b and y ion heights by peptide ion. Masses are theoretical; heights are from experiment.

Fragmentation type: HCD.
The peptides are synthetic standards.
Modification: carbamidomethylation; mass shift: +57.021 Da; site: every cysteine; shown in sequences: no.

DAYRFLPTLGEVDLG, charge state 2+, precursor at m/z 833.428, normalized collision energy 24
mz = 187.071; I = 8; assignment = b2,
mz = 189.123; I = 14; assignment = y2,
mz = 304.150; I = 9; assignment = y3,
mz = 506.236; I = 3; assignment = b4,
mz = 567.801; I = 12; assignment = b10++,
mz = 632.322; I = 21; assignment = b11++,
mz = 653.304; I = 5; assignment = b5,
mz = 681.856; I = 6; assignment = b12++,
mz = 739.370; I = 17; assignment = b13++,
mz = 766.388; I = 100; assignment = b6,
mz = 795.912; I = 5; assignment = b14++,
mz = 900.467; I = 33; assignment = y9,
mz = 964.489; I = 10; assignment = b8,
mz = 1077.573; I = 30; assignment = b9,
mz = 1134.594; I = 4; assignment = b10,
mz = 1263.637; I = 20; assignment = b11,
mz = 1362.705; I = 13; assignment = b12,
mz = 1477.732; I = 14; assignment = b13

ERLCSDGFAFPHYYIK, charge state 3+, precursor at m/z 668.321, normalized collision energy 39
mz = 147.113; I = 37; assignment = y1,
mz = 260.197; I = 20; assignment = y2,
mz = 286.151; I = 8; assignment = b2,
mz = 362.195; I = 14; assignment = y5++,
mz = 381.166; I = 2; assignment = b6++,
mz = 399.235; I = 5; assignment = b3,
mz = 409.677; I = 1; assignment = b7++,
mz = 410.721; I = 15; assignment = y6++,
mz = 423.260; I = 20; assignment = y3,
mz = 483.211; I = 4; assignment = b8++,
mz = 484.255; I = 2; assignment = y7++,
mz = 518.729; I = 4; assignment = b9++,
mz = 559.266; I = 12; assignment = b4,
mz = 586.324; I = 38; assignment = y4,
mz = 592.264; I = 2; assignment = b10++,
mz = 640.790; I = 2; assignment = b11++,
mz = 709.320; I = 11; assignment = b12++,
mz = 723.382; I = 23; assignment = y5,
mz = 761.325; I = 74; assignment = b6,
mz = 818.346; I = 100; assignment = b7,
mz = 820.435; I = 36; assignment = y6,
mz = 965.415; I = 43; assignment = b8,
mz = 967.504; I = 6; assignment = y7,
mz = 1036.452; I = 47; assignment = b9,
mz = 1183.520; I = 27; assignment = b10

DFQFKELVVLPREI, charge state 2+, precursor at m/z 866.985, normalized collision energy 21
mz = 391.161; I = 19; assignment = b3,
mz = 514.298; I = 100; assignment = y4,
mz = 538.230; I = 18; assignment = b4,
mz = 598.374; I = 9; assignment = y10++,
mz = 627.382; I = 61; assignment = y5,
mz = 671.908; I = 11; assignment = y11++,
mz = 726.451; I = 41; assignment = y6,
mz = 735.938; I = 15; assignment = y12++,
mz = 736.917; I = 9; assignment = b12++,
mz = 795.367; I = 15; assignment = b6,
mz = 801.438; I = 22; assignment = b13++,
mz = 809.472; I = 62; assignment = y13++,
mz = 825.519; I = 22; assignment = y7,
mz = 908.451; I = 27; assignment = b7,
mz = 938.603; I = 16; assignment = y8,
mz = 1007.520; I = 28; assignment = b8,
mz = 1067.646; I = 29; assignment = y9,
mz = 1106.588; I = 32; assignment = b9,
mz = 1195.741; I = 16; assignment = y10,
mz = 1219.672; I = 42; assignment = b10

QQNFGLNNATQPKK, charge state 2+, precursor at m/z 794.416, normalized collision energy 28
mz = 147.113; I = 17; assignment = y1,
mz = 257.124; I = 29; assignment = b2,
mz = 275.208; I = 6; assignment = y2,
mz = 371.167; I = 14; assignment = b3,
mz = 372.261; I = 100; assignment = y3,
mz = 518.236; I = 9; assignment = b4,
mz = 601.367; I = 17; assignment = y5,
mz = 609.336; I = 11; assignment = y11++,
mz = 666.357; I = 20; assignment = y12++,
mz = 672.404; I = 11; assignment = y6,
mz = 730.386; I = 23; assignment = y13++,
mz = 900.490; I = 46; assignment = y8,
mz = 1013.574; I = 20; assignment = y9,
mz = 1070.595; I = 86; assignment = y10,
mz = 1216.571; I = 6; assignment = b11,
mz = 1217.664; I = 26; assignment = y11,
mz = 1313.623; I = 11; assignment = b12,
mz = 1331.707; I = 57; assignment = y12

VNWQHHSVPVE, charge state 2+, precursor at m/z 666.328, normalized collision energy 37
mz = 148.060; I = 36; assignment = y1,
mz = 214.119; I = 36; assignment = b2,
mz = 247.129; I = 53; assignment = y2,
mz = 344.182; I = 100; assignment = y3,
mz = 400.198; I = 8; assignment = b3,
mz = 401.691; I = 15; assignment = b6++,
mz = 445.207; I = 41; assignment = b7++,
mz = 494.741; I = 16; assignment = b8++,
mz = 543.267; I = 7; assignment = b9++,
mz = 665.315; I = 36; assignment = b5,
mz = 667.341; I = 7; assignment = y6,
mz = 802.374; I = 50; assignment = b6,
mz = 889.406; I = 68; assignment = b7,
mz = 988.475; I = 34; assignment = b8

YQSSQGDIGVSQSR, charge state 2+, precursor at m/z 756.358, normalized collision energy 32
mz = 175.119; I = 4; assignment = y1,
mz = 262.151; I = 6; assignment = y2,
mz = 292.129; I = 56; assignment = b2,
mz = 379.161; I = 13; assignment = b3,
mz = 390.210; I = 5; assignment = y3,
mz = 466.193; I = 2; assignment = b4,
mz = 477.242; I = 33; assignment = y4,
mz = 576.310; I = 7; assignment = y5,
mz = 594.252; I = 1; assignment = b5,
mz = 633.331; I = 53; assignment = y6,
mz = 674.826; I = 2; assignment = y13++,
mz = 746.416; I = 39; assignment = y7,
mz = 766.300; I = 2; assignment = b7,
mz = 861.442; I = 12; assignment = y8,
mz = 918.464; I = 54; assignment = y9,
mz = 1046.522; I = 21; assignment = y10,
mz = 1133.555; I = 32; assignment = y11,
mz = 1220.587; I = 100; assignment = y12

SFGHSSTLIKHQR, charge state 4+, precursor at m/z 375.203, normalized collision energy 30
mz = 175.119; I = 33; assignment = y1,
mz = 215.098; I = 2; assignment = b4++,
mz = 220.622; I = 29; assignment = y3++,
mz = 235.108; I = 3; assignment = b2,
mz = 284.669; I = 13; assignment = y4++,
mz = 303.178; I = 30; assignment = y2,
mz = 341.211; I = 9; assignment = y5++,
mz = 397.753; I = 6; assignment = y6++,
mz = 402.895; I = 30; assignment = y10+++,
mz = 421.902; I = 36; assignment = y11+++,
mz = 429.188; I = 2; assignment = b4,
mz = 440.236; I = 100; assignment = y3,
mz = 448.277; I = 8; assignment = y7++,
mz = 470.925; I = 13; assignment = y12+++,
mz = 491.793; I = 10; assignment = y8++,
mz = 535.309; I = 46; assignment = y9++,
mz = 568.331; I = 78; assignment = y4,
mz = 603.839; I = 5; assignment = y10++,
mz = 632.349; I = 9; assignment = y11++,
mz = 681.415; I = 29; assignment = y5,
mz = 794.500; I = 5; assignment = y6,
mz = 895.547; I = 2; assignment = y7,
mz = 982.579; I = 2; assignment = y8,
mz = 1069.611; I = 2; assignment = y9